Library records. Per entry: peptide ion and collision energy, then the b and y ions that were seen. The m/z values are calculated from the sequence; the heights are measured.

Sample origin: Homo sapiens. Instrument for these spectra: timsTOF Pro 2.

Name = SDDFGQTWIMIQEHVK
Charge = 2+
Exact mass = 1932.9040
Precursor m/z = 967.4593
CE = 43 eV
- 246.181 1704 <y2>
- 318.093 3772 <b3>
- 383.240 1481 <y3>
- 465.162 2737 <b4>
- 512.283 6787 <y4>
- 522.183 2849 <b5>
- 640.341 9160 <y5>
- 650.242 4106 <b6>
- 751.289 4189 <b7>
- 753.425 6929 <y6>
- 884.466 10000 <y7>
- 937.369 3157 <b8>
- 997.550 6675 <y8>
- 1050.453 2039 <b9>
- 1181.493 1061 <b10>
- 1183.629 2346 <y9>
- 1284.677 2179 <y10>
- 1294.577 698 <b11>
- 1412.735 1537 <y11>
- 1469.757 838 <y12>

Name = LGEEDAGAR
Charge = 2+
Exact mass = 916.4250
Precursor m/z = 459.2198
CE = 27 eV
- 303.178 4353 <y3>
- 374.215 1294 <y4>
- 489.242 4177 <y5>
- 618.284 6587 <y6>
- 672.284 3000 <b7>
- 747.327 3765 <y7>
- 804.348 10000 <y8>

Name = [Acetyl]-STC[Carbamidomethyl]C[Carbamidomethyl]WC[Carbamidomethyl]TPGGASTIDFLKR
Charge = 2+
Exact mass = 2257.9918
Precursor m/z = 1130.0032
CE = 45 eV
- 303.214 3813 <y2>
- 551.159 10000 <b4>
- 563.366 2578 <y4>
- 678.393 4226 <y5>
- 737.238 5361 <b5>
- 892.525 4639 <y7>
- 979.557 3506 <y8>
- 998.316 4639 <b7>
- 1050.594 1959 <y9>
- 1107.616 3093 <y10>
- 1164.637 7422 <y11>
- 1261.690 2578 <y12>
- 1362.738 2474 <y13>
- 1522.768 928 <y14>

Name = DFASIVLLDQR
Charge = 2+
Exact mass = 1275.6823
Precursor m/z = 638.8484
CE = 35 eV
- 303.178 5894 <y2>
- 334.140 6313 <b3>
- 421.172 8315 <b4>
- 531.289 8423 <y4>
- 633.324 5366 <b6>
- 644.373 2632 <y5>
- 743.441 6211 <y6>
- 856.525 10000 <y7>
- 943.557 8633 <y8>
- 1014.594 6738 <y9>

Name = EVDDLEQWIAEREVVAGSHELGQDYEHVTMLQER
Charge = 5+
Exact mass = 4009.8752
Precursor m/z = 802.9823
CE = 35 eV
- 229.118 3423 <b2>
- 344.145 4919 <b3>
- 432.220 5078 <y3>
- 459.172 3584 <b4>
- 507.263 7324 <y8++>
- 545.304 4224 <y4>
- 572.256 5293 <b5>
- 653.316 5615 <y10++>
- 676.345 5938 <y5>
- 742.854 4600 <b12++>
- 774.859 4653 <y12++>
- 777.392 7646 <y6>
- 803.370 5347 <y13++>
- 807.376 2834 <b13++>
- 829.357 2834 <b7>
- 856.910 4224 <b14++>
- 859.912 5830 <y14++>
- 876.461 10000 <y7>
- 924.433 4758 <y15++>
- 1013.520 2834 <y8>
- 1015.437 481 <b8>
- 1036.479 1177 <y17++>
- 1064.990 3423 <y18++>
- 1100.508 4919 <y19++>
- 1128.521 2834 <b9>
- 1142.562 695 <y9>
- 1150.042 3101 <y20++>
- 1199.558 5186 <b10>
- 1232.093 2406 <b22++>
- 1328.600 1123 <b11>
- 1342.148 6255 <y23++>

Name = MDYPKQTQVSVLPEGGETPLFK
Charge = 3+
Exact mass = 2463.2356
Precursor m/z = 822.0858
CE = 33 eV
- 247.075 2192 <b2>
- 294.181 1815 <y2>
- 410.138 4692 <b3>
- 496.729 2671 <b8++>
- 504.318 3562 <y4>
- 537.777 9453 <y10++>
- 546.263 6025 <b9++>
- 589.779 3220 <b10++>
- 594.319 7056 <y11++>
- 605.366 2054 <y5>
- 639.313 2808 <b11++>
- 695.855 2944 <b12++>
- 734.408 2910 <y6>
- 763.344 1781 <b6>
- 791.430 651 <y7>
- 848.451 1815 <y8>
- 851.457 2500 <y16++>
- 864.392 1952 <b7>
- 865.925 1644 <b16++>
- 977.494 1884 <y9>
- 992.451 2295 <b8>
- 1028.060 2432 <y19++>
- 1029.496 1747 <b19++>
- 1074.547 10000 <y10>
- 1086.038 2295 <b20++>
- 1091.519 1301 <b9>
- 1167.105 2020 <y21++>
- 1178.551 1747 <b10>
- 1187.631 1472 <y11>
- 1277.620 2261 <b11>
- 1286.699 1541 <y12>
- 1373.731 1986 <y13>
- 1390.703 1199 <b12>
- 1472.800 1781 <y14>

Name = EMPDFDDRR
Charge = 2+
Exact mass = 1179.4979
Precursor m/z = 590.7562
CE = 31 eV
- 331.220 8901 <y2>
- 446.247 7251 <y3>
- 473.170 9229 <b4>
- 561.274 1978 <y4>
- 620.238 9341 <b5>
- 708.342 3296 <y5>
- 823.369 1208 <y6>
- 850.292 2197 <b7>
- 920.422 8569 <y7>
- 1006.393 10000 <b8>

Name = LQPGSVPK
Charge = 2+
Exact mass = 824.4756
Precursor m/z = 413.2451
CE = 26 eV
- 242.150 1577 <b2>
- 244.166 2222 <y2>
- 343.234 1542 <y3>
- 430.266 3154 <y4>
- 487.287 3047 <y5>
- 584.340 10000 <y6>

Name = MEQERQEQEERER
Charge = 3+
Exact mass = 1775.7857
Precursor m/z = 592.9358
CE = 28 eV
- 230.635 10000 <y3++>
- 295.156 4097 <y4++>
- 423.707 6143 <y6++>
- 488.228 5542 <y7++>
- 518.192 3916 <b4>
- 552.257 5361 <y8++>
- 594.751 3252 <b9++>
- 630.308 7954 <y9++>
- 659.272 5181 <b10++>
- 674.293 2952 <b5>
- 737.323 2952 <b11++>
- 801.844 3013 <b12++>
- 802.351 4819 <b6>
- 823.380 4277 <y12++>
- 1059.452 1687 <b8>
- 1188.495 2410 <b9>

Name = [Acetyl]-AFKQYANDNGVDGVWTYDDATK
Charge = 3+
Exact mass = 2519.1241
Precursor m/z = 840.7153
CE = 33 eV
- 248.160 1980 <y2>
- 319.198 1287 <y3>
- 389.218 3828 <b3>
- 433.214 3464 <b7++>
- 434.225 792 <y4>
- 490.727 4192 <b8++>
- 500.225 7622 <y8++>
- 517.277 3665 <b4>
- 547.749 2937 <b9++>
- 549.251 3169 <y5>
- 549.759 2705 <y9++>
- 576.259 6104 <b10++>
- 578.269 1914 <y10++>
- 625.794 2079 <b11++>
- 635.783 2443 <y11++>
- 680.340 5278 <b5>
- 683.307 3398 <b12++>
- 685.317 4653 <y12++>
- 711.818 4819 <b13++>
- 712.315 7358 <y6>
- 713.828 2145 <y13++>
- 751.377 5381 <b6>
- 761.352 4487 <b14++>
- 770.849 1683 <y14++>
- 813.362 7690 <y7>
- 828.363 2344 <y15++>
- 854.392 330 <b15++>
- 865.420 2377 <b7>
- 885.384 2013 <y16++>
- 920.903 2443 <y17++>
- 980.447 1848 <b8>
- 999.442 10000 <y8>
- 1002.435 3235 <y18++>
- 1066.464 2673 <y19++>
- 1094.490 1519 <b9>
- 1098.510 1420 <y9>
- 1101.474 330 <b19++>
- 1151.512 3433 <b10>
- 1155.532 2573 <y10>
- 1187.517 759 <b21++>
- 1204.046 2739 <y21++>
- 1250.580 2244 <b11>
- 1270.559 3037 <y11>
- 1365.607 2046 <b12>
- 1369.627 1320 <y12>
- 1422.628 1353 <b13>
- 1426.649 660 <y13>
- 1521.697 2839 <b14>

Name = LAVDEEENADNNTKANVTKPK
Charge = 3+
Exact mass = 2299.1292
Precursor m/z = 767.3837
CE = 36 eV
- 399.224 2000 <b4>
- 572.377 2000 <y5>
- 607.846 4951 <y11++>
- 665.360 8379 <y12++>
- 700.878 7905 <y13++>
- 757.457 8760 <y7>
- 757.900 3142 <y14++>
- 822.421 7715 <y15++>
- 885.552 3333 <y8>
- 886.942 7715 <y16++>
- 1008.977 10000 <y18++>
- 1058.511 9429 <y19++>
- 1094.030 3618 <y20++>
- 1100.642 4951 <y10>
- 1214.685 952 <y11>

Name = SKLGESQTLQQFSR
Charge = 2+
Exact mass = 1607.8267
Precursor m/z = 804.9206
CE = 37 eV
- 216.134 7144 <b2>
- 329.218 8096 <b3>
- 386.240 10000 <b4>
- 409.219 7739 <y3>
- 515.282 4285 <b5>
- 537.278 7617 <y4>
- 602.314 6431 <b6>
- 665.337 7979 <y5>
- 730.373 3572 <b7>
- 778.421 7383 <y6>
- 879.468 7739 <y7>
- 944.505 2739 <b9>
- 1007.527 7261 <y8>
- 1072.563 4404 <b10>
- 1094.559 7500 <y9>
- 1200.622 5000 <b11>
- 1223.601 1071 <y10>
- 1280.623 3691 <y11>
- 1347.690 5000 <b12>
- 1393.707 5239 <y12>